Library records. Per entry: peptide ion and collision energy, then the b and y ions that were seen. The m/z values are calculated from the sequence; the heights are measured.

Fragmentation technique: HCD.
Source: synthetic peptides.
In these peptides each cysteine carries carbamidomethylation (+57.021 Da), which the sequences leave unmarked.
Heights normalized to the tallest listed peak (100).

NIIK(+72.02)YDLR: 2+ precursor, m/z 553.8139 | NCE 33
175.119 47 "y1"
228.134 100 "b2"
288.203 53 "y2"
341.218 2 "b3"
403.230 5 "y3"
566.293 1 "y4"
766.409 3 "y5"
879.493 2 "y6"

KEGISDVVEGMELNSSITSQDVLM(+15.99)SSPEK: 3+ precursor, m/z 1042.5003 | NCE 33
147.113 100 "y1"
258.145 95 "b2"
315.166 45 "b3"
428.250 38 "b4"
1387.677 64 "b13"
1675.784 69 "b16"

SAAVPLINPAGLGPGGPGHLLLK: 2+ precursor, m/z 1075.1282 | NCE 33
147.113 11 "y1"
159.076 28 "b2"
230.114 100 "b3"
329.182 19 "b4"
426.235 12 "b5"
486.365 9 "y4"
777.498 16 "y7"
834.520 8 "y8"
988.594 17 "y10"
1045.615 23 "y11"
1215.721 10 "y13"
1383.811 35 "y15"
1497.854 16 "y16"

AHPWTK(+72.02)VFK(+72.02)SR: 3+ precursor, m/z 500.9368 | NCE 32
175.119 53 "y1"
209.103 24 "b2"
262.151 32 "y2"
297.145 3 "b5²⁺"
305.171 24 "y4²⁺"
306.156 15 "b3"
354.706 1 "y5²⁺"
397.203 1 "b6²⁺"
446.737 3 "b7²⁺"
462.267 47 "y3"
492.235 34 "b4"
609.336 100 "y4"
620.330 1 "b9²⁺"
646.854 4 "y9²⁺"
708.404 60 "y5"
715.383 7 "y10²⁺"
793.399 18 "b6"
892.468 7 "b7"
908.520 2 "y6"
1009.568 1 "y7"
1195.647 2 "y8"

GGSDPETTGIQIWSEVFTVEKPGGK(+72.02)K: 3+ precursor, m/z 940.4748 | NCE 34
115.050 6 "b2"
147.113 100 "y1"
202.082 16 "b3"
347.229 10 "y2"
543.205 12 "b6"
558.325 59 "y5"
914.531 23 "y8"
1015.578 32 "y9"
1162.647 60 "y10"
1237.098 36 "b24²⁺"
1261.715 15 "y11"
1477.790 28 "y13"
1663.869 29 "y14"

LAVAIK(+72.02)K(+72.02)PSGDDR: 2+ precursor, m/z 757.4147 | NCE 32
175.119 46 "y1"
185.128 38 "b2"
284.197 43 "b3"
290.146 25 "y2"
355.234 36 "b4"
405.173 9 "y3"
423.701 1 "y7²⁺"
462.194 2 "y4"
468.318 10 "b5"
483.305 1 "b8²⁺"
523.759 4 "y8²⁺"
549.226 7 "y5"
580.301 4 "y9²⁺"
615.820 4 "y10²⁺"
646.279 100 "y6"
665.354 3 "y11²⁺"
668.434 5 "b6"
670.359 6 "b12²⁺"
846.395 49 "y7"
868.550 1 "b7"
1046.511 57 "y8"
1159.595 37 "y9"
1230.632 32 "y10"
1329.701 7 "y11"
1400.738 2 "y12"

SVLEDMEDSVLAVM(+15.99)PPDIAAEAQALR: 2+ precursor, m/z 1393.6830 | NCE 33
175.119 12 "y1"
187.108 4 "b2"
288.203 8 "y2"
300.192 8 "b3"
359.240 5 "y3"
429.234 5 "b4"
544.261 8 "b5"
558.336 17 "y5"
675.302 8 "b6"
829.453 10 "y8"
919.371 7 "b8"
942.537 23 "y9"
1154.616 5 "y11"
1251.669 100 "y12"
1398.705 23 "y13"
1497.773 15 "y14"
1568.810 11 "y15"
1681.894 7 "y16"

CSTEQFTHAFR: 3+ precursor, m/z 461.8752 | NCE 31
175.119 100 "y1"
248.070 9 "b2"
265.645 20 "y4²⁺"
322.187 10 "y2"
349.118 3 "b3"
389.703 15 "y6²⁺"
393.224 28 "y3"
453.733 40 "y7²⁺"
478.160 2 "b4"
518.254 15 "y8²⁺"
530.283 17 "y4"
568.778 18 "y9²⁺"
606.219 3 "b5"
612.294 20 "y10²⁺"
631.331 35 "y5"
778.399 29 "y6"
906.458 12 "y7"
1035.501 3 "y8"

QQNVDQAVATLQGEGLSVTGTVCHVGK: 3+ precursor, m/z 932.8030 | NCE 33
147.113 55 "y1"
204.134 24 "y2"
257.124 21 "b2"
303.203 32 "y3"
440.262 15 "y4"
600.292 19 "y5"
699.361 22 "y6"
784.358 30 "b7"
857.430 56 "y8"
883.427 20 "b8"
958.477 87 "y9"
1057.546 61 "y10"
1144.578 100 "y11"
1314.683 58 "y13"
1500.748 59 "y15"